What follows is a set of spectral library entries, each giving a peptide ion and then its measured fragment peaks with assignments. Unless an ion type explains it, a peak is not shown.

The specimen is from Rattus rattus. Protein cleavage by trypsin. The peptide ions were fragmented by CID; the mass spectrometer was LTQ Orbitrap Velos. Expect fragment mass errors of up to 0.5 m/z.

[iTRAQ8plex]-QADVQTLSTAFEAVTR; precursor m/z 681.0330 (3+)
276.2 111 y2
375.3 118 y3
376.3 24 y3+i
433.3 46 b1
446.4 174 y4
447.4 23 y4+i
474.5 189 b6^2
504.4 20 b2
530.9 235 b7^2
565.5 102 b8-18^2
574.5 109 b8^2
575.3 163 y5
576.4 48 y5+i
598.6 27 y11^2
616.0 202 b9-18^2
619.4 101 b3
651.6 999 b10-18^2
704.5 29 y6-18
718.5 83 b4
719.5 28 b4+i
722.5 673 y6
723.5 163 y6+i
734.2 133 b11^2
793.5 214 y7
794.5 49 y7+i
798.4 123 b12^2
834.3 365 b13^2
846.5 123 b5
847.6 20 b5+i
883.8 366 b14^2
894.6 106 y8
895.5 40 y8+i
929.6 166 b6-18
934.3 164 b15^2
981.5 166 y9
982.6 74 y9+i
1060.6 110 b7
1061.6 38 b7+i
1319.7 22 b10
Reliability: secure, 99%

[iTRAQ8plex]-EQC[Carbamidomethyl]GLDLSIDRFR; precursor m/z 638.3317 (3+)
239.8 378 y3^2
322.3 136 y2
434.3 372 b1
435.3 79 b1+i
454.0 999 y7^2
478.3 149 y3
511.5 66 y8^2
562.3 139 b2
576.3 125 y4-17
689.4 86 y5-17
706.2 129 y5
707.1 65 y5+i
740.6 161 y12^2
779.4 129 b4
796.6 232 b11^2
869.8 89 b12^2
892.5 84 b5
906.7 100 y7
1007.5 546 b6
1008.6 208 b6+i
1435.7 100 b10
1436.7 83 b10+i
Reliability: secure, 99%